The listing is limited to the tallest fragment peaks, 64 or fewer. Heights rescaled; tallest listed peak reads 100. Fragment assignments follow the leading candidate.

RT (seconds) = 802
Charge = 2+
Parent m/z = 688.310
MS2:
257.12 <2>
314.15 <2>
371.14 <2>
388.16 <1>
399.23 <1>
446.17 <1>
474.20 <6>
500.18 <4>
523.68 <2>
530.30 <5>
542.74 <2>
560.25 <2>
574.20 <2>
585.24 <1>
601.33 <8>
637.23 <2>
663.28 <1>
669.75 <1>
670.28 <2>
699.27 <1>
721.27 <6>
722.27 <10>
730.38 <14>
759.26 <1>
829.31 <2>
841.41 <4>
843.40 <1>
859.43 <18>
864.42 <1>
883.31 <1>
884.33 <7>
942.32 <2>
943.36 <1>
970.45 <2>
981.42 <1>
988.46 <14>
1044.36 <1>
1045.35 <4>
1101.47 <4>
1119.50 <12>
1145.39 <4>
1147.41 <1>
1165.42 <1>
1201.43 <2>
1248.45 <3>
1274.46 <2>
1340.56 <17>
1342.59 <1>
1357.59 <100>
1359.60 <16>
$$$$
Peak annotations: 530.30 y4 | 601.33 y5 | 730.38 y6 | 859.43 y7 | 988.46 y8 | 1119.50 y9 | 560.25 y9++ | 257.12 b2 | 388.16 b3 | 399.23 y3-NH3 | 841.41 y7-H2O | 970.45 y8-H2O | 1101.47 y9-H2O | 371.14 b3-NH3 | 500.18 b4-NH3 | 829.31 b7-NH3 | 943.36 b8-NH3
Candidate: QQMEEEANQLR, probability 0.99
Modifications: none; Formula: C54H90N18O22S; Theoretical neutral mass: 1374.6198 Da; Explained intensity: 32%; Bonds covered: 6 of 10; Protein: RRM domain-containing protein (PDIGIT_LOCUS11520, A0A9W4XXS4); Residues: 37-47; Species: Periconia digitata; Neutral mass: 1374.605 Da; Termini: one end was not made by the enzyme

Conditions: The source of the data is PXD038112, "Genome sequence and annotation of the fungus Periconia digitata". This one is from Periconia digitata. The sample: strain: Y3 (CNCM I-4278); material: mycelium. Proteolysis: trypsin. What were the spectra measured on? timsTOF Pro.